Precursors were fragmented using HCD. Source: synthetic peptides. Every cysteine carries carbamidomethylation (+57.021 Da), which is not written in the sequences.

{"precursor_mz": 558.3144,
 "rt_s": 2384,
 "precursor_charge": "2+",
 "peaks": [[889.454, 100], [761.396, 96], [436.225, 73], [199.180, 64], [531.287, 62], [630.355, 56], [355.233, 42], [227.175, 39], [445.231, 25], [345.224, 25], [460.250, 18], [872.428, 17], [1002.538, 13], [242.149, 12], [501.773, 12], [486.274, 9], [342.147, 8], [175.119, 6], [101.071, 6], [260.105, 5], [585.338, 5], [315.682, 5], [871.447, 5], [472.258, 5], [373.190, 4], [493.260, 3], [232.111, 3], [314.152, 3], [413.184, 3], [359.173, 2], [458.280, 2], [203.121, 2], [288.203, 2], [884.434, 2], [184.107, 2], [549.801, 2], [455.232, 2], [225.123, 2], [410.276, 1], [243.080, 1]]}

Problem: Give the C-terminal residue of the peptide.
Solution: Arginine (R).

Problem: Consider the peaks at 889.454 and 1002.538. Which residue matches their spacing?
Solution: For a gap of 113.084, the match is leucine or isoleucine (L/I), with residue mass 113.084.

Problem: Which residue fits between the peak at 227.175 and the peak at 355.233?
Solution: The separation is 128.058, consistent with glutamine (Q) at residue mass 128.059.

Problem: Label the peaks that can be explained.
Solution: y1 175.119, y2 288.203, y3 345.224, y4 460.250, y5 531.287, y6 630.355, y6 2+ 315.682, y7 761.396, y8 889.454, y8 2+ 445.231, y9 1002.538, y9 2+ 501.773, b2 227.175, b3 355.233, b4 486.274, b5 585.338, y8-H2O 871.447, y8-NH3 872.428, y8-H2O 2+ 436.225, y9-NH3 2+ 493.260, a2 199.180, a4 458.280, p-NH3 2+ 549.801, internal QM-CO 232.111, internal LQ 242.149, internal QM 260.105, internal QMV 359.173, internal LQM 373.190, internal LQMV 472.258, Q immonium 101.071

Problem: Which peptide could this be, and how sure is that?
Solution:
- ILQMVADGIR (99%)

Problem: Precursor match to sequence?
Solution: Error in ppm: -2.3 (calculated m/z 558.3157).

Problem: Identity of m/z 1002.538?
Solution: m/z 1002.538 is identified as y9, representing the last 9 residues (LQMVADGIR), charge 1+.

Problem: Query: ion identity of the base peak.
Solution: m/z 889.454 represents y8, namely the last 8 residues (QMVADGIR), charge 1+.